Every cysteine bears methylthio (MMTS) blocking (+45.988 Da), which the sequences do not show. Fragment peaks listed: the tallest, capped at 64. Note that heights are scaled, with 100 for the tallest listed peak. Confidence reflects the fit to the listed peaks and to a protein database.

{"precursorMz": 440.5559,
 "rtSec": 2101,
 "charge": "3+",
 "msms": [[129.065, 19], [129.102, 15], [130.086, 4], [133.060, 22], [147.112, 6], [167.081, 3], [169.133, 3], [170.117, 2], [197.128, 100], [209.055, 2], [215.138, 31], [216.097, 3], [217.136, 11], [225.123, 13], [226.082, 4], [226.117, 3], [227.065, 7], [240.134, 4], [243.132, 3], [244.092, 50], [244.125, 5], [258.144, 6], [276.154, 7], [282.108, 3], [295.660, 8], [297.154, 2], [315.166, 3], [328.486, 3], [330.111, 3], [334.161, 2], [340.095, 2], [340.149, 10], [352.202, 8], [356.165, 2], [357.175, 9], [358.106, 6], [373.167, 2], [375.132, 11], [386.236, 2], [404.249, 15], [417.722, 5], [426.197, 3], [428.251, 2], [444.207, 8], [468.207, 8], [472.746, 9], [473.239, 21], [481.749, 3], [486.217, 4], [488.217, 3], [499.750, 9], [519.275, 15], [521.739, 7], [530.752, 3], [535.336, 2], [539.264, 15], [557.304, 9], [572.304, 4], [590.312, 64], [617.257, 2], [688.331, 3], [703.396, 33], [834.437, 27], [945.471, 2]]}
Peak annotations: 147.112 (y1) | 276.154 (y2) | 404.249 (y3) | 519.275 (y4) | 590.312 (y5) | 295.660 (y5 2+) | 703.396 (y6) | 352.202 (y6 2+) | 834.437 (y7) | 417.722 (y7 2+) | 481.749 (y8 2+) | 539.264 (y9 2+) | 243.132 (b2) | 486.217 (b4) | 617.257 (b5) | 129.102 (y1-H2O) | 130.086 (y1-NH3) | 258.144 (y2-H2O) | 386.236 (y3-H2O) | 572.304 (y5-H2O) | 945.471 (y8-NH3) | 472.746 (y8-H2O 2+) | 473.239 (y8-NH3 2+) | 530.752 (y9-NH3 2+) | 225.123 (b2-H2O) | 340.149 (b3-H2O) | 468.207 (b4-H2O) | 215.138 (a2) | 216.097 (internal DQ-CO) | 244.092 (internal DQ) | 315.166 (internal ADK) | 357.175 (internal IDQ) | 375.132 (internal DQM) | 428.251 (internal IADK) | 444.207 (internal ADKE) | 488.217 (internal IDQM)
Top candidate: EIDQMIADKEK
Chance of being right: 0.99
Mods: none
Chemical formula: C55H94N14O21S
Mass error: +1.5 ppm
Bond coverage: 9 of 10

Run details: Peptides were generated by digestion with trypsin. Fragment ions were generated by HCD.